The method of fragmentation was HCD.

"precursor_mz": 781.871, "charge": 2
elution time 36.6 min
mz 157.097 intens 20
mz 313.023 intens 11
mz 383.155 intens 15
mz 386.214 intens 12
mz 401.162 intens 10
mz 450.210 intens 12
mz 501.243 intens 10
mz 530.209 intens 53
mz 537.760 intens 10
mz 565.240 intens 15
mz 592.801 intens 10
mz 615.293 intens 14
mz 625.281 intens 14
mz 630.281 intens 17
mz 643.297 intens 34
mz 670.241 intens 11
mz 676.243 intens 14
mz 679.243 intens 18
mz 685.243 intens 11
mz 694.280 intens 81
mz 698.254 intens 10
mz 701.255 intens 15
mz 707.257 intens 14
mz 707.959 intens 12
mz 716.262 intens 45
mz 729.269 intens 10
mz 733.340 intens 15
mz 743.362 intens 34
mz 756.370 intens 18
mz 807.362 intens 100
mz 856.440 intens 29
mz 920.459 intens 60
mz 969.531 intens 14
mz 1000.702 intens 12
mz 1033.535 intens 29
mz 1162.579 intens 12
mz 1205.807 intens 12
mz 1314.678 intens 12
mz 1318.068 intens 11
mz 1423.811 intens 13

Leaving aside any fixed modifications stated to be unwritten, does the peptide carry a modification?
The answer is yes: oxidation on M12.

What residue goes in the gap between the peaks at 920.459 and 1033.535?
The difference is 113.076, which corresponds to leucine or isoleucine (L/I), residue mass 113.084.

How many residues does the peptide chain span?
Residue count: 13.

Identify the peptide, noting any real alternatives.
SPSEELLLEDQM(+15.99)R
Conf.: 99%

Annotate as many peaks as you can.
807.362: y6 | 694.280: y5 | 920.459: y7 | 530.209: b5 | 643.297: b6 | 1033.535: y8 | 157.097: a2 | 756.370: b7 | 630.281: y5-CH4SO | 383.155: b4-H2O | 565.240: y4 | 969.531: y8-CH4SO | 625.281: b6-H2O | 1162.579: y9 | 450.210: y3 | 386.214: y3-CH4SO | 401.162: b4 | 501.243: y4-CH4SO

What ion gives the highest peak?
Peak at m/z 807.362, assigned y6: the last 6 residues (LEDQMR), charge 1+.

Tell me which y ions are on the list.
y3, y4, y5, y6, y7, y8 and y9.